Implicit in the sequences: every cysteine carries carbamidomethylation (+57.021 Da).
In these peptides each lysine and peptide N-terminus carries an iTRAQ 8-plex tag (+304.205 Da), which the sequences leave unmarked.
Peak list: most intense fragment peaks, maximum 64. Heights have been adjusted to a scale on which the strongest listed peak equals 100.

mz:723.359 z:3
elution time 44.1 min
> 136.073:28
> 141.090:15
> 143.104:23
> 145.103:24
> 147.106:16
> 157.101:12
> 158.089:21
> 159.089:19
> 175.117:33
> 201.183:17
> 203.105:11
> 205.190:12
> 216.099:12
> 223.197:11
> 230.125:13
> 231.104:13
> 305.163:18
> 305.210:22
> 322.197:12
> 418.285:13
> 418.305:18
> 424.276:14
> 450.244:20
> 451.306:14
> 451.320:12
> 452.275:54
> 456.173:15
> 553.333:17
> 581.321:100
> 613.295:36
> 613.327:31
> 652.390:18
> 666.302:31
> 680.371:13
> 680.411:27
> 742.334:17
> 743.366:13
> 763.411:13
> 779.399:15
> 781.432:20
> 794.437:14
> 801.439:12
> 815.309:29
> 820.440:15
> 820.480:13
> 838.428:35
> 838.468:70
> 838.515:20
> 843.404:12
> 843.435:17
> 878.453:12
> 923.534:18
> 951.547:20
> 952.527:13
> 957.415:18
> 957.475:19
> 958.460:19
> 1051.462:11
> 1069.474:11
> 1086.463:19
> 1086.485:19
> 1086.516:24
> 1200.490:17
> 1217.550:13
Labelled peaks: imm(Y) = 136.073, y1-NH3 = 158.089, y1 = 175.117, y2-NH3 = 305.163, tag ion = 305.210, a1 = 424.276, y3 = 450.244, b1 = 452.275, a2 = 553.333, b2 = 581.321, y4 = 613.295, a3 = 652.390, y5 = 742.334, b4-H2O = 763.411, b4 = 781.432, b5-H2O = 820.440, b5 = 838.468, y6 = 843.404, b6 = 951.547, y8-NH3 = 1069.474, y8 = 1086.485, y9-NH3 = 1200.490
Peptide matches:
1. FEVTGLMENTEYQFR, 99%
Modified residues: only the fixed ones
Calculated mass: 2167.0563 Da
Explained intensity: 45%
Backbone bonds with an ion: 11 of 14
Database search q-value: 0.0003
Organism: Felis catus
Neutral mass: 2167.055 Da

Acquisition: Sample from Felis catus. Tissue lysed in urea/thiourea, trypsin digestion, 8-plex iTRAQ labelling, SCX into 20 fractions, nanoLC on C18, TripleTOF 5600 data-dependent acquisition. Sample details: time: 7 days post-infection. Proteins were subjected to digestion with trypsin. Instrument of acquisition: TripleTOF 5600.